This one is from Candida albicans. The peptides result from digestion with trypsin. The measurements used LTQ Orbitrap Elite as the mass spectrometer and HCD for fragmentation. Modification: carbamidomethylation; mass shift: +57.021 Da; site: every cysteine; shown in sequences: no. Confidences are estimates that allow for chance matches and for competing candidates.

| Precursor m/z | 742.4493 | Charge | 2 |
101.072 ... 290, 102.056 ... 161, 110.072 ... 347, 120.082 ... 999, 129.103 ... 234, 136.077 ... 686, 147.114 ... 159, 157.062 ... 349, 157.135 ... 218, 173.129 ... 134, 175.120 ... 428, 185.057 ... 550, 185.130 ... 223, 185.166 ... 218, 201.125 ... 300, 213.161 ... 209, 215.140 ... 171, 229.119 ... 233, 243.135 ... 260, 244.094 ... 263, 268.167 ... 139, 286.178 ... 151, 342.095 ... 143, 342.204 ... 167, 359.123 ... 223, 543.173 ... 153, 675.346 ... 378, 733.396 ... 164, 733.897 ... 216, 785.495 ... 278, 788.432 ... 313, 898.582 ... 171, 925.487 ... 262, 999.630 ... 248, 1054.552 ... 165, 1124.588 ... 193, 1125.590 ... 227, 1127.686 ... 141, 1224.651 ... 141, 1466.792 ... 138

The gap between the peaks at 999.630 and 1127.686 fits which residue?
The interval measures 128.056 and matches glutamine (Q), residue mass 128.059.

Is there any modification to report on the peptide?
Modifications to report: none.

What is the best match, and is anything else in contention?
{"ALTAQTIAAIIIER": 0.99}

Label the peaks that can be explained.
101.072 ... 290 [immonium Q], 102.056 ... 161 [immonium E], 110.072 ... 347 [unknown], 120.082 ... 999 [unknown], 129.103 ... 234 [unknown], 136.077 ... 686 [unknown], 147.114 ... 159 [unknown], 157.062 ... 349 [unknown], 157.135 ... 218 [a(2)], 173.129 ... 134 [unknown], 175.120 ... 428 [y(1)], 185.057 ... 550 [unknown], 185.130 ... 223 [b(2)], 185.166 ... 218 [unknown], 201.125 ... 300 [unknown], 213.161 ... 209 [unknown], 215.140 ... 171 [unknown], 229.119 ... 233 [unknown], 243.135 ... 260 [unknown], 244.094 ... 263 [unknown], 268.167 ... 139 [b(3)-H2O], 286.178 ... 151 [b(3)], 342.095 ... 143 [unknown], 342.204 ... 167 [unknown], 359.123 ... 223 [unknown], 543.173 ... 153 [unknown], 675.346 ... 378 [unknown], 733.396 ... 164 [unknown], 733.897 ... 216 [unknown], 785.495 ... 278 [y(7)], 788.432 ... 313 [unknown], 898.582 ... 171 [y(8)], 925.487 ... 262 [unknown], 999.630 ... 248 [y(9)], 1054.552 ... 165 [unknown], 1124.588 ... 193 [unknown], 1125.590 ... 227 [unknown], 1127.686 ... 141 [y(10)], 1224.651 ... 141 [unknown], 1466.792 ... 138 [unknown]

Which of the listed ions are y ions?
y1, y7, y8, y9 and y10.